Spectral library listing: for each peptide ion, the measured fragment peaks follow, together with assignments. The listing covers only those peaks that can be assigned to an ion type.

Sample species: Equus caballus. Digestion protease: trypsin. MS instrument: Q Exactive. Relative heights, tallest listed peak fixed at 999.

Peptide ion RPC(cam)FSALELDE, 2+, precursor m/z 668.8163
102.056 835 immonium E
120.081 840 immonium F
130.050 266 y1-H2O
133.044 209 immonium C(cam)
148.061 453 y1
245.077 393 y2-H2O
254.162 288 b2
263.088 535 y2
630.282 215 b5-H2O
648.294 255 b5
691.336 660 a6
719.330 859 b6
804.420 377 a7
832.416 547 b7
933.462 542 a8
961.458 999 b8
Match probability: 0.99